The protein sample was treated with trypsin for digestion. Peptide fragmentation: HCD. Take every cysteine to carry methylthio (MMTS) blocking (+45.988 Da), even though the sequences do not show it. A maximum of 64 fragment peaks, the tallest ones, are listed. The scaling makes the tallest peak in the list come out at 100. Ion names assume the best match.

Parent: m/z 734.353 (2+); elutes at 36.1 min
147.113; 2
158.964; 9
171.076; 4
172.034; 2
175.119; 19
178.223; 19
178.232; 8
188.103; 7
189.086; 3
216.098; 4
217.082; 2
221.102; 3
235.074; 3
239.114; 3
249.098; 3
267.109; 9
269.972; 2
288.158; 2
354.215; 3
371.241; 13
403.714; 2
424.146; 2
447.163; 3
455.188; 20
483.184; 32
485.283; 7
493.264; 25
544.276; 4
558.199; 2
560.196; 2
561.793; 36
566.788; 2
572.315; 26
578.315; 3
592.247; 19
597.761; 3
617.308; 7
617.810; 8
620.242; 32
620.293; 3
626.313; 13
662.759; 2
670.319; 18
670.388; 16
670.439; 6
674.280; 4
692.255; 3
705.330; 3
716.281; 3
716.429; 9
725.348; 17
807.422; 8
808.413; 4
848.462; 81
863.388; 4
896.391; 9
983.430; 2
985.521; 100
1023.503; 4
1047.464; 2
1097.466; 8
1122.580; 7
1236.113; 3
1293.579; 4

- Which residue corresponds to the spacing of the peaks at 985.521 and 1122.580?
  Delta = 137.059; match: histidine (H) (residue mass 137.059).

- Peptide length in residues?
  Length: 12 residues.

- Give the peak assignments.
  175.119 = y1+ +R, 371.241 = y3+ +PV, 485.283 = y4+ +N, 572.315 = y5+ +S, 848.462 = y7+ +LY, 985.521 = y8+ +H, 493.264 = y8++, 1122.580 = y9+ +H, 561.793 = y9++, 626.313 = y10++ +E, 217.082 = b2+ +SE, 483.184 = b4+ +EH, 620.242 = b5+ +H, 896.391 = b7+ +LY, 983.430 = b8+ +S, 1097.466 = b9+ +N, 597.761 = b10++ +P, 1293.579 = b11+ +V, 354.215 = y3-NH3+, 617.308 = y10-H2O++, 189.086 = a2+, 455.188 = a4+, 592.247 = a5+, 725.348 = parent-H2O++, 239.114 = internal-EH-CO, 249.098 = internal-EH-H2O, 267.109 = internal-EH, 617.810 = y10-H2O++ 13C

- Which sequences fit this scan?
  SEEHHLYSNPVR
Est. probability: 99%

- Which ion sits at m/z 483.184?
  The m/z 483.184 peak is b4+, meaning the first 4 residues (SEEH), charge 1+.

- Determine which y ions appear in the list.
  y1, y3, y4, y5, y7, y8, y9 and y10.

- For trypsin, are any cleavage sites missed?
  No missed cleavages.

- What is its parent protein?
  U2 snRNP-associated SURP motif-containing protein (U2surp, Q6NV83), residues 811 to 822.